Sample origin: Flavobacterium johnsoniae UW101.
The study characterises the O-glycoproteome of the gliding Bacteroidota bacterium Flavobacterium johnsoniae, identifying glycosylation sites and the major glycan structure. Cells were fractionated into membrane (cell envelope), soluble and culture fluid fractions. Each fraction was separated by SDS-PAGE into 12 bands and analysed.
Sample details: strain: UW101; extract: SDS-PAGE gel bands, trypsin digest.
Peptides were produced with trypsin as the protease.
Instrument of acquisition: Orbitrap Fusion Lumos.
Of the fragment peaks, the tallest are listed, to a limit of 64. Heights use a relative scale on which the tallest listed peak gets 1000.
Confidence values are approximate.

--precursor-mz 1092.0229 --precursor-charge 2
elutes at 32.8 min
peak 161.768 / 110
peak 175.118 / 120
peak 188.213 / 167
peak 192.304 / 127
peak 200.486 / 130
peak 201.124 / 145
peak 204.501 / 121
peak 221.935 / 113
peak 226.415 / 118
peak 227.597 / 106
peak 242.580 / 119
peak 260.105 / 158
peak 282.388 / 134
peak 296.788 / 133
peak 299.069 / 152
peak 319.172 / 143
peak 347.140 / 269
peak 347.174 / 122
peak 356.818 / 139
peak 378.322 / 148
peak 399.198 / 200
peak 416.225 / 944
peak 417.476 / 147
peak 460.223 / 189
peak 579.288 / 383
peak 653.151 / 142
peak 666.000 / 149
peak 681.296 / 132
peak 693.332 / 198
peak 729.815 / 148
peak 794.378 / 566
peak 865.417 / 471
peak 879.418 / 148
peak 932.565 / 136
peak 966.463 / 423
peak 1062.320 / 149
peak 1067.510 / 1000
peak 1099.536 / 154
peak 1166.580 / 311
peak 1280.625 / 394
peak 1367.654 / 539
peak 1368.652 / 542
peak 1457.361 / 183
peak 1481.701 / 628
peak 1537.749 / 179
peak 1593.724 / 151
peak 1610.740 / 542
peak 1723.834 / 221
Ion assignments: {"y1": 175.118, "y3": 319.172, "y4": 416.225, "y5": 579.288, "y6": 693.332, "y7": 794.378, "y8": 865.417, "y9": 966.463, "y10": 1067.510, "y11": 1166.580, "y12": 1280.625, "y13": 1367.654, "y14": 1481.701, "y15": 1610.740, "y16": 1723.834, "b2": 201.124, "b4": 460.223, "y4-NH3": 399.198, "y15-NH3": 1593.724, "internal MQ": 260.105, "internal SMQ": 347.140, "y13 iso1": 1368.652}
Match: ISMQLENSNVTTATNYPSGR [0.99]
Mods: none | Chemical formula: C90H147N27O34S | Theoretical neutral mass: 2182.0324 Da | Explained intensity: 70% | Bond coverage: 16 of 19 | Organism: Flavobacterium johnsoniae | Neutral mass: 2182.031 Da | Order not shown by the fragments: I1-S2, M3-Q4, S18-G19